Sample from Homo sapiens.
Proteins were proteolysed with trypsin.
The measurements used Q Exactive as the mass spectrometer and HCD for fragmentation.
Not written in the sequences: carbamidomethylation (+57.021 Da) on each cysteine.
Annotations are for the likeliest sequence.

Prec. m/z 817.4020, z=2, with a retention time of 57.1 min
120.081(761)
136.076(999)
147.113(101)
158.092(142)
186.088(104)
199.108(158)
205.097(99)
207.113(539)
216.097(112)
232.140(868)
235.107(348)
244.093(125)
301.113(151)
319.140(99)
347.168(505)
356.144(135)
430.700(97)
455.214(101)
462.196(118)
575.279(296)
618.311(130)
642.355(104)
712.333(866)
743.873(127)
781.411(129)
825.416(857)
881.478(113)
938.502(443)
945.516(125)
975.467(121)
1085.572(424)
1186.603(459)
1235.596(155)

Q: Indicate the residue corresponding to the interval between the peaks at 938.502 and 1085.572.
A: The peaks are 147.070 apart, matching phenylalanine (F) with residue mass 147.068.

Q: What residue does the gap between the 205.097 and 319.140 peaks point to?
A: Observed difference: 114.043. Matching residue: asparagine (N). Residue mass: 114.043.

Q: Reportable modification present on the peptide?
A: Yes, it carries deamidation on N12.

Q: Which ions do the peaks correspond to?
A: 232.140: y2, 712.333: y6, 825.416: y7, 120.081: imm(F), 347.168: y3, 1186.603: y10, 938.502: y8, 1085.572: y9, 575.279: y5, 301.113: int GNE, 158.092: y1-NH3, 743.873: y13^2, 244.093: int NE, 462.196: y4, 216.097: int NE-CO, 319.140: b3, 205.097: b2

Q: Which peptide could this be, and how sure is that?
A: FGNETFIIHLDN[+0.9840]GR (high, 99%)

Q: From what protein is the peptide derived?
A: Extracellular serine/threonine protein kinase FAM20C (FAM20C, Q8IXL6), residues 468 to 481.

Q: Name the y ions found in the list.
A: y2, y3, y4, y5, y6, y7, y8, y9, y10 and y13.